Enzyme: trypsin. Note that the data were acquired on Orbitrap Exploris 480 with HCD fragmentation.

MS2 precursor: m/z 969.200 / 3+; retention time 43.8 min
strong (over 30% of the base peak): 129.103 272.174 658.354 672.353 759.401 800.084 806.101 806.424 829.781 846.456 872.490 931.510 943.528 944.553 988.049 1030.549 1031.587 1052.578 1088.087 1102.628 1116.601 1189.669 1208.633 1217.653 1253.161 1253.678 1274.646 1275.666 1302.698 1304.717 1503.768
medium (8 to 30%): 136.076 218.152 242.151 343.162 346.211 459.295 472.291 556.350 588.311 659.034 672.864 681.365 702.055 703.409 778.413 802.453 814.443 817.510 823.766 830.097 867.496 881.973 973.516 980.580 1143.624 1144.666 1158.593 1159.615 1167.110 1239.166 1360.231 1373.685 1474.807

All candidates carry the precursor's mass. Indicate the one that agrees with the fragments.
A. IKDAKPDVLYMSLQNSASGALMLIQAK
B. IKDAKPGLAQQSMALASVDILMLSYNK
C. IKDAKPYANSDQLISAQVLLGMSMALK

The answer is A, IKDAKPDVLYMSLQNSASGALMLIQAK.

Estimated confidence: 99%
Peak labels: y1-H2O+ at 129.103; immonium Y at 136.076; y2+ at 218.152; internal GAL at 242.151; y3+ at 346.211; y4+ at 459.295; b5+ at 556.350; b12-H2O++ at 672.353; b12-NH3++ at 672.864; b12++ at 681.365; y6+ at 703.409; b8+ at 867.496; y17++ at 881.973; y9+ at 944.553; b9+ at 980.580; y10+ at 1031.587; y11+ at 1102.628; b22-H2O++ at 1158.593; y22-NH3++ at 1167.110; y12+ at 1189.669; b13+ at 1474.807